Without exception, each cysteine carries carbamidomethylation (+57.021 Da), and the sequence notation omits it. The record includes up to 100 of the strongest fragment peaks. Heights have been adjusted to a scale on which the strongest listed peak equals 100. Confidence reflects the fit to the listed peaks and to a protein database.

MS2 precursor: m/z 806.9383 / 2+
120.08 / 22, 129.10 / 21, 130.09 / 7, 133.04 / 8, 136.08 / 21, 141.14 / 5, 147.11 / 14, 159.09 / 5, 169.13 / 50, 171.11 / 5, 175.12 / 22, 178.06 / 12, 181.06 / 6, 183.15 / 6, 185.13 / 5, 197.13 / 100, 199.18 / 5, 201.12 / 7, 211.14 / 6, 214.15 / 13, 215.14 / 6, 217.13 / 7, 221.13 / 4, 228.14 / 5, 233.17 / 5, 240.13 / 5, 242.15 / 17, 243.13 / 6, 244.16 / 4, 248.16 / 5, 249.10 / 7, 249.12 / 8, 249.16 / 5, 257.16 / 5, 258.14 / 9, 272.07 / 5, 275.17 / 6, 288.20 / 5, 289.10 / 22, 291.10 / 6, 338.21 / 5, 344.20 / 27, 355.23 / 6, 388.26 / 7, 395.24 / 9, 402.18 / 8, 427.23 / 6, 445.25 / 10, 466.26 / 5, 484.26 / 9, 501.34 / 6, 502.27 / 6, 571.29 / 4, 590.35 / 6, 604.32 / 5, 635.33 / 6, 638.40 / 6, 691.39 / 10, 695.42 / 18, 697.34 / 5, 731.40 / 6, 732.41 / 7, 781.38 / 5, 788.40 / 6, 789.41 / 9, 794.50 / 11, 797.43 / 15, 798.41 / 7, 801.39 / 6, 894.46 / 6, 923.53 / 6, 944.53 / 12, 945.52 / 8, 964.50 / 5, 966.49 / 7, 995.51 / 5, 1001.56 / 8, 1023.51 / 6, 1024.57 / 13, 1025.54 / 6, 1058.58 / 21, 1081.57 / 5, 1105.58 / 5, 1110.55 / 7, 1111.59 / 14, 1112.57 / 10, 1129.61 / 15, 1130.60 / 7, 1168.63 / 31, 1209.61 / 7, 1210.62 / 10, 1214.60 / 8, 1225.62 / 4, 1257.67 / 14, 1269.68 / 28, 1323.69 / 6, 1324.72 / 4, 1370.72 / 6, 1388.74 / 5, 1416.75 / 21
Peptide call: (+26.02)-VAFTGSTEVGHLIQK, 80%
Fragment matches: 147.11 [y1+], 275.17 [y2+], 388.26 [y3+], 501.34 [y4+], 638.40 [y5+], 695.42 [y6+], 794.50 [y7+], 923.53 [y8+], 1024.57 [y9+], 1168.63 [y11+], 1269.68 [y12+], 1416.75 [y13+], 197.13 [b2+], 344.20 [b3+], 445.25 [b4+], 502.27 [b5+], 1225.62 [b12+], 129.10 [y1-H2O+], 130.09 [y1-NH3+], 257.16 [y2-H2O+], 258.14 [y2-NH3+], 427.23 [b4-H2O+], 484.26 [b5-H2O+], 571.29 [b6-H2O+], 169.13 [a2+], 214.15 [int IQ-CO], 221.13 [int FT-CO], 242.15 [int IQ], 249.12 [int FT], 355.23 [int LIQ], 120.08 [immonium F]

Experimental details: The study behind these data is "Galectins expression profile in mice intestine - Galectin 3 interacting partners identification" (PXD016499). Species sampled: Mus musculus. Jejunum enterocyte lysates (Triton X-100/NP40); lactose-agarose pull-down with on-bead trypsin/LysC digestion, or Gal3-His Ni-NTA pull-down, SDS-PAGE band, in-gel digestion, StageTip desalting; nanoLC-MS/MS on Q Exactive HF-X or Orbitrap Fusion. The enzyme used for digestion was trypsin. MS/MS fragmentation: HCD.